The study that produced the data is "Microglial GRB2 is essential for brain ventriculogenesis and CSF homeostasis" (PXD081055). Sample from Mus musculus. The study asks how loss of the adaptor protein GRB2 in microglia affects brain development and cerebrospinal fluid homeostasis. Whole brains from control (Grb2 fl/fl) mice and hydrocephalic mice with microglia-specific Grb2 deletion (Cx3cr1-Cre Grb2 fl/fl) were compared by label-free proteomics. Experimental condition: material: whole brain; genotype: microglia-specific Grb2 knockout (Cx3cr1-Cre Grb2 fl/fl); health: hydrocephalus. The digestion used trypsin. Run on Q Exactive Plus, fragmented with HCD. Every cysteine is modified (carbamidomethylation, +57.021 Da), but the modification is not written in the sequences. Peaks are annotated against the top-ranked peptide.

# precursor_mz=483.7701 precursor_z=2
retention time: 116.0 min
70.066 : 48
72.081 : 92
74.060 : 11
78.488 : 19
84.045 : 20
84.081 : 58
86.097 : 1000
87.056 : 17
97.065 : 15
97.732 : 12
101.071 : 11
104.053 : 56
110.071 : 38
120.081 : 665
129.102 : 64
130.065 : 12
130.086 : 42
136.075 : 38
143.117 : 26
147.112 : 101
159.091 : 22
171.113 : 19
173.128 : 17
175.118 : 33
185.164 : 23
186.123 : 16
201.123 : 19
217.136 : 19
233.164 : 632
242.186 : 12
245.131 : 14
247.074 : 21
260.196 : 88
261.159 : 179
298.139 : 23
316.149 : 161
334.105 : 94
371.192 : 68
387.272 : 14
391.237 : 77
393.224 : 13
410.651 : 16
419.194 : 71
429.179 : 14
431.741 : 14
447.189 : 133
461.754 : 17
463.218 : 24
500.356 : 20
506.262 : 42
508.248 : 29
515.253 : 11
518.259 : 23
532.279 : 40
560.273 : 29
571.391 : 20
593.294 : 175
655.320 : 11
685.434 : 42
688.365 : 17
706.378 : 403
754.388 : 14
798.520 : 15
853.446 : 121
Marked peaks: {"y1 +K": 147.112, "y2 +I": 260.196, "y3 +M": 391.237, "y4 +D": 506.262, "y5 +S": 593.294, "y6 +L": 706.378, "y7 +F": 853.446, "b2 +LF": 261.159, "y1-H2O": 129.102, "y1-NH3": 130.086, "y2-H2O": 242.186, "y6-H2O": 688.365, "a2": 233.164, "LS-CO internal": 173.128, "LS internal": 201.123, "MI-CO internal": 217.136, "MI internal": 245.131, "DM internal": 247.074, "LSD-H2O internal": 298.139, "LSD internal": 316.149, "SDM internal": 334.105, "LSDM internal": 447.189, "FLSD internal": 463.218, "K-NH3 immonium": 84.081, "L/I immonium": 86.097, "M immonium": 104.053, "F immonium": 120.081}
ID: LFLSDMIK - 0.99
Mods: none | Chemical formula: C45H75N9O12S | Calculated mass: 965.5256 Da | Error: +0.1 ppm | Explained intensity: 82% | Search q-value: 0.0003 | From protein: Neurobeachin (Nbea, Q9EPN1) | Protein positions: 857-864 | Protein's organism: Mus musculus | Observed mass: 965.526 Da | Order not fixed by the main ion series: none